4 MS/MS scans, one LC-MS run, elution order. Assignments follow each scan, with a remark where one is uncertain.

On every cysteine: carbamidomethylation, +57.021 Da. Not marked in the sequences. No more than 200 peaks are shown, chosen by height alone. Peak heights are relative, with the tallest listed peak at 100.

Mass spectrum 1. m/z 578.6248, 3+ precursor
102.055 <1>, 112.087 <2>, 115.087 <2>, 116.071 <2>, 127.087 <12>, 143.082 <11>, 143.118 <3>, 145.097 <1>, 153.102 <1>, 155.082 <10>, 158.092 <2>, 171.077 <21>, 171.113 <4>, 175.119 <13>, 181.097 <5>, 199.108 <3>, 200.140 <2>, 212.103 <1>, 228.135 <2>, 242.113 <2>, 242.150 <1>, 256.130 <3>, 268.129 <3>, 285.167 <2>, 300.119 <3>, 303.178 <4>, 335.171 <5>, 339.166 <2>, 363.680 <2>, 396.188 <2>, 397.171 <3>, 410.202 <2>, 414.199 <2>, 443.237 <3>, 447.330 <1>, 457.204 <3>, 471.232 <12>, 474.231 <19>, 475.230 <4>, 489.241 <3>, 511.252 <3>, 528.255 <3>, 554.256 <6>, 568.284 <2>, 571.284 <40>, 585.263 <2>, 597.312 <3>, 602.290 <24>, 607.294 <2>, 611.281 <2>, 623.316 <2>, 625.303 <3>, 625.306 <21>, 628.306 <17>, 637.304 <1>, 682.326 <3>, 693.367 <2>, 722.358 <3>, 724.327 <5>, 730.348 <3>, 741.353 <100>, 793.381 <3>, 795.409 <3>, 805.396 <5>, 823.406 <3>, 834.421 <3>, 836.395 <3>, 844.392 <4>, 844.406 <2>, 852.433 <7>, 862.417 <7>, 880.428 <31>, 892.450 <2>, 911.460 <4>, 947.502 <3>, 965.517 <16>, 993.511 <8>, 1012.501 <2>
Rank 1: GARGEPGPTGLP(+15.99)GPP(+15.99)GER
Confidence in the match: likely, 75%
Alternative assignments: none found
Fragment ions:
ion	m/z
y7	741.353
y5	571.284
b10	880.428
int P(+15.99)G	171.077
b7	625.306
y4	474.231
y6	628.306
a11	965.517
y1	175.119
b5	471.232
int PG-CO	127.087
int P(+15.99)G-CO	143.082
int PG	155.082
b11	993.511
b10-H2O	862.417
a10	852.433
y5-NH3	554.256
b9-H2O	805.396
y7-NH3	724.327
y3^2	181.097
y4 iso1	475.230
int GL	171.113
y9	911.460
a5	443.237
a7	597.312
int GPT	256.130
y4-NH3	457.204
a9	795.409
int GL-CO	143.118
b9	823.406
b8	722.358
int P(+15.99)GP	268.129
int P(+15.99)GE	300.119
int PT	199.108
int PP(+15.99)GE	397.171
b3	285.167
imm. R-NH3	112.087
b7-H2O	607.294
int PGPTG	410.202
y13-H2O^2	623.316
b6	568.284
y6-NH3	611.281
y1-NH3	158.092
y10	1012.501
imm. E	102.055

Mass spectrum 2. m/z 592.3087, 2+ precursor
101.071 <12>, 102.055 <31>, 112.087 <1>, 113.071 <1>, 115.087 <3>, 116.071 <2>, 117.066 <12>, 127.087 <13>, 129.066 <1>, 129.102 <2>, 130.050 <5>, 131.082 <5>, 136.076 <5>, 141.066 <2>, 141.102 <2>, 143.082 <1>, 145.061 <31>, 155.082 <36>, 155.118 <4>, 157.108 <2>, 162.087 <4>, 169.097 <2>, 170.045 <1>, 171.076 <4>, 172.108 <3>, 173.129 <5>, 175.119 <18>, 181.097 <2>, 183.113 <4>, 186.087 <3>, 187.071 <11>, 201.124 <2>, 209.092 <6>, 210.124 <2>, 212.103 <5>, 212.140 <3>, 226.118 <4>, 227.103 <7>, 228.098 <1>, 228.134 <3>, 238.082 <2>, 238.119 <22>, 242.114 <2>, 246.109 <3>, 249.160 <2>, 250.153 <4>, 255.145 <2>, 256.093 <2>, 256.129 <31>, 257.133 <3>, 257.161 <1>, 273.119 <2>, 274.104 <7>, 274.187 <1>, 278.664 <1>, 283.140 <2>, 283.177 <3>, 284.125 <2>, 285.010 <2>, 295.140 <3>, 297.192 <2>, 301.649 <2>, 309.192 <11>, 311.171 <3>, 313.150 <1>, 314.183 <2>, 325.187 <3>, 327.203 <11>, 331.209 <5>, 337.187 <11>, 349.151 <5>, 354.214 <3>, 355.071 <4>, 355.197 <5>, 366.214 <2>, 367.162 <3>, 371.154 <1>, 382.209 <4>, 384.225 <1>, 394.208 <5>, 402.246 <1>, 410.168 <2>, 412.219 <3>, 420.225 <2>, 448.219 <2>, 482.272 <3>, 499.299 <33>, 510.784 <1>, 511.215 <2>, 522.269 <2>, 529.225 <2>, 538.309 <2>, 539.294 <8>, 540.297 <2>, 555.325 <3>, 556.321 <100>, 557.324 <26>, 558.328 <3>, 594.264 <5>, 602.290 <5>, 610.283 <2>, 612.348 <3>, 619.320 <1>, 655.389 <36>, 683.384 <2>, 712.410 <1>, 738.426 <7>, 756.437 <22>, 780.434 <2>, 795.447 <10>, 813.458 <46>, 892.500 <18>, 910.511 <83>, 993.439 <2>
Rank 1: SGQ(+0.98)PGTVGPAGVR
Confidence in the match: confident, 99%
Alternative assignments: none found
Calculated monoisotopic mass: 1182.5993 Da | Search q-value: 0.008
Fragment ions:
ion	m/z
y6	556.321
y10	910.511
y9	813.458
y7	655.389
int PG	155.082
y5	499.299
int PGT	256.129
b2	145.061
y6 iso1	557.324
y8	756.437
int PGT-H2O	238.119
y10-H2O	892.500
y1	175.119
int PG-CO	127.087
a2	117.066
int AG-CO	101.071
int GQ(+0.98)	187.071
y9-H2O	795.447
y6-NH3	539.294
y8-H2O	738.426
b3	274.104
int Q(+0.98)P	227.103
int PGTV	355.197
int TV-CO	173.129
y3	331.209
int GPA	226.118
int TV-H2O	183.113
int AGV	228.134
y5-NH3	482.272
a3	246.109
int PGTVG	412.219
int PGT iso1	257.133
y6 iso2	558.328
int VGPA	325.187
y3-NH3	314.183
b3-H2O	256.093
int PA-CO	141.102
int GPAG	283.140
int GQ(+0.98)P	284.125
y6-NH3 iso1	540.297
b6	529.225
int PA	169.097
int TV	201.124
b6-H2O	511.215
b7-H2O	610.283
y1-H2O	157.108
b5-H2O	410.168
y2	274.187
y4	402.246
imm. R-NH3	112.087
int AG	129.066
y6^2	278.664
y2-NH3	257.161
b4	371.154

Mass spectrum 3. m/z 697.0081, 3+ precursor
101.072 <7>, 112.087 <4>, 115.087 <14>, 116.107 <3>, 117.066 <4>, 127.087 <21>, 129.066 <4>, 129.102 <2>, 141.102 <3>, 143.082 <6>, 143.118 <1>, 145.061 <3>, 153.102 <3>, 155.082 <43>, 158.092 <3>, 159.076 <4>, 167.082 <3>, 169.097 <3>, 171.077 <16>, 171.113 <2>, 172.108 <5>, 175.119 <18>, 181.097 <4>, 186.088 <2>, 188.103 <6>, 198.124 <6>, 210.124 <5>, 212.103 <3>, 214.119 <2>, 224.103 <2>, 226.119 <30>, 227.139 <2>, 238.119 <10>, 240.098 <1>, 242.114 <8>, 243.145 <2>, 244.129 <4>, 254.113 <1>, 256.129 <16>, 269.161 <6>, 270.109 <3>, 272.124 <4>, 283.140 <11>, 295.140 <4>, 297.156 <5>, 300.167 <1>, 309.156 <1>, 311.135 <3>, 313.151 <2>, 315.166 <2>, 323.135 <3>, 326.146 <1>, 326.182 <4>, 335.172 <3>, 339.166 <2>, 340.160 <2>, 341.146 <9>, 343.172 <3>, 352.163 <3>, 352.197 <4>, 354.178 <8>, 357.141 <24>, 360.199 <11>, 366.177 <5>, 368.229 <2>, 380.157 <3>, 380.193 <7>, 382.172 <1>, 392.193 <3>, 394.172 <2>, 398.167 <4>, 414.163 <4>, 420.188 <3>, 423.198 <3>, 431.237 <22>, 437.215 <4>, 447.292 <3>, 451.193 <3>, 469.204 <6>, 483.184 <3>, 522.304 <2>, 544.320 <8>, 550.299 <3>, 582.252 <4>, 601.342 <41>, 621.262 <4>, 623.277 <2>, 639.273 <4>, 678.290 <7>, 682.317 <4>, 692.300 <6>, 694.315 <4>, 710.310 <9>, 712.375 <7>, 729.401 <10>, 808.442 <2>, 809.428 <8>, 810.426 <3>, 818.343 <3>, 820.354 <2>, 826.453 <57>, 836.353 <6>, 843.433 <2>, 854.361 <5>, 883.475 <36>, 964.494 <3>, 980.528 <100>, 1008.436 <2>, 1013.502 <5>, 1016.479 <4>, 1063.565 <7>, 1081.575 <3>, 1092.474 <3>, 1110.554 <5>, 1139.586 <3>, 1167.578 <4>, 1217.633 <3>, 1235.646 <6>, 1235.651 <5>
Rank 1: none found

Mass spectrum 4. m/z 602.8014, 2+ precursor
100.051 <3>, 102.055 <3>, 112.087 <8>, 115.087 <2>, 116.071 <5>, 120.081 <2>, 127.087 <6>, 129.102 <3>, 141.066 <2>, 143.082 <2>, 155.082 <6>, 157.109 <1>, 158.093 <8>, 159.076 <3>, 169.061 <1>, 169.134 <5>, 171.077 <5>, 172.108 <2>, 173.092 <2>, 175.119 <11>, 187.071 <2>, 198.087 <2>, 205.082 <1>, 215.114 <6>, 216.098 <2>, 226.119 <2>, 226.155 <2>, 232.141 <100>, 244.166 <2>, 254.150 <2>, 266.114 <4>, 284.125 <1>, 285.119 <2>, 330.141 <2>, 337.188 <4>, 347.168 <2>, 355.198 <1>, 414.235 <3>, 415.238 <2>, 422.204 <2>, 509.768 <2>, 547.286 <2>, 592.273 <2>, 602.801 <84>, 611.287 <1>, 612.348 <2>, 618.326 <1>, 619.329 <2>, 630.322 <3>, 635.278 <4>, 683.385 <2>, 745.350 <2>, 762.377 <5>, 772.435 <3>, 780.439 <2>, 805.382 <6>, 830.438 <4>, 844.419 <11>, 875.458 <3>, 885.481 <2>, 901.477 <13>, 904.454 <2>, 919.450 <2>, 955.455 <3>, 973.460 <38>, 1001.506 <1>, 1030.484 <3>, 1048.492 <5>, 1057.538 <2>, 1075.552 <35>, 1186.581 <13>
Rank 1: unassigned

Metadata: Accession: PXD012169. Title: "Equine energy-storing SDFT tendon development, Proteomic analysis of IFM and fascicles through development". Sampled organism(s): Equus caballus. Conditions of this sample: material: superficial digital flexor tendon fascicles. The peptides come from proteins digested with trypsin. Instrument used: Q Exactive.